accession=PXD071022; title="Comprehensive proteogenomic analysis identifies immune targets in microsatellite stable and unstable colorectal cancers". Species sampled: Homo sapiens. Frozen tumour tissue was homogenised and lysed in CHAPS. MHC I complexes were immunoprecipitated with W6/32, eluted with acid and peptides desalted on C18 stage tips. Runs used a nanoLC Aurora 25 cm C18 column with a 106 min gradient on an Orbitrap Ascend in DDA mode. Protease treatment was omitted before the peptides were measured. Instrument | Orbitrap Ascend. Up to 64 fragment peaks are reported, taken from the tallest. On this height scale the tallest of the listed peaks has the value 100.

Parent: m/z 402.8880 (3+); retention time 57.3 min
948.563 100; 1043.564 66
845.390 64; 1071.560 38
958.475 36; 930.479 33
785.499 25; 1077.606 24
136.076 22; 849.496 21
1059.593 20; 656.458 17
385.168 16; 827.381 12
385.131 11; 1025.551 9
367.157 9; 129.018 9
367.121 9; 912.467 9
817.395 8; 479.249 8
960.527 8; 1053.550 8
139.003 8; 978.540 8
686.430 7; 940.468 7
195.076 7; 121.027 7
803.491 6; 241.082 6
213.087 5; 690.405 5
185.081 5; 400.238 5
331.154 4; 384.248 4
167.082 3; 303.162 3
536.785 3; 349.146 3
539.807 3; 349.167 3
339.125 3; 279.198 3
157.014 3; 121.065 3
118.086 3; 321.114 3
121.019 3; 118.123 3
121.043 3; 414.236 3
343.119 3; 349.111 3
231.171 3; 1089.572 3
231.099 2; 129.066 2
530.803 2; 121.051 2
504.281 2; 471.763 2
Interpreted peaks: 118.086: y(1)+, 136.076: imm(Y), 231.099: a(2)+, 231.171: y(2)+, 241.082: b(2)-H2O+, 384.248: y(6)-H2O++, 656.458: y(5)+, 785.499: y(6)+, 845.390: b(6)-H2O+, 948.563: y(7)+, 958.475: b(7)-H2O+, 1059.593: y(8)-H2O+, 1071.560: b(8)-H2O+, 1077.606: y(8)+, 1089.572: b(8)+
Possible sequences:
#1 EEYERRLLV [secure, 99%]
Modified residues: none | Chemical formula: C53H87N15O17 | Theoretical neutral mass: 1205.6404 Da | Precursor mass error: +1.4 ppm | Explained intensity: 50% | Backbone bonds with an ion: 6 of 8 | Protein match: Ras GTPase-activating protein nGAP (RASAL2, Q9UJF2) | Protein positions: 1008-1016 | Organism: Homo sapiens | Observed mass: 1205.642 Da | Order not shown by the fragments: R5-L7